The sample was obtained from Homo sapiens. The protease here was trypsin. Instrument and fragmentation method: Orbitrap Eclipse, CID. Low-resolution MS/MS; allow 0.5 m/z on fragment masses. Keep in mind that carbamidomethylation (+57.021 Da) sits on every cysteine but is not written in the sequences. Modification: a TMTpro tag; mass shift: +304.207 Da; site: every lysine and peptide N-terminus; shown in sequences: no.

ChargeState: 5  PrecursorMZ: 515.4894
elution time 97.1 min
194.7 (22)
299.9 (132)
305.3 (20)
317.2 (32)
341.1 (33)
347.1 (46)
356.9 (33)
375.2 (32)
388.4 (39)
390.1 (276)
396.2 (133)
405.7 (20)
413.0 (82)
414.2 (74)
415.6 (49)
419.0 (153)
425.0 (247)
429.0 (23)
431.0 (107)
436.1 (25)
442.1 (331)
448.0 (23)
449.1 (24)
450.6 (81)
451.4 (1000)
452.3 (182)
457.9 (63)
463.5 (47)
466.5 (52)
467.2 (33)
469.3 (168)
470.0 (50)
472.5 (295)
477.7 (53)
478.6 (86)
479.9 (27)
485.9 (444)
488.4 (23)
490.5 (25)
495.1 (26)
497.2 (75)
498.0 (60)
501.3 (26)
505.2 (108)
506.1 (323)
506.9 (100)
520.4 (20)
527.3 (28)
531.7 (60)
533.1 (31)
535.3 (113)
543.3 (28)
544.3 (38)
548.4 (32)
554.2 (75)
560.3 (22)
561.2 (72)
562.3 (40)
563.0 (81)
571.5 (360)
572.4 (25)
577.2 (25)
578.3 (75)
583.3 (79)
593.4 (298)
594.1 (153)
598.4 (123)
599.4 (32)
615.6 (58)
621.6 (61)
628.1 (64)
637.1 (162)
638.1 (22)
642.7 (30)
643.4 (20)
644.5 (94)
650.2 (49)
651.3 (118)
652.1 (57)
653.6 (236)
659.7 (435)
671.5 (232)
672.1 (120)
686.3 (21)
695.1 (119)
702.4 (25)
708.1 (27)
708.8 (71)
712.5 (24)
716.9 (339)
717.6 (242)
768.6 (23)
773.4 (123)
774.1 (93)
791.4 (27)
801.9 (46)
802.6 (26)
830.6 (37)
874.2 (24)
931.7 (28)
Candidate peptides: {"SKLTFSCLGGSDNFK": 0.99}
Mods: only the fixed ones
Calculated monoisotopic mass: 2572.4141 Da
Error: -1.3 ppm
Matched intensity: 32%
Bonds covered: 9 of 14
Observed mass: 2572.411 Da
Fragment ions: 451.4 -> y1 | 598.4 -> y2 | 299.9 -> y2++ | 712.5 -> y3 | 571.5 -> y8++ | 651.3 -> y9++ | 695.1 -> y10++ | 413.0 -> b2++ | 469.3 -> b3++ | 593.4 -> b5++ | 637.1 -> b6++ | 716.9 -> b7++ | 773.4 -> b8++ | 452.3 -> y1 isotope | 599.4 -> y2 isotope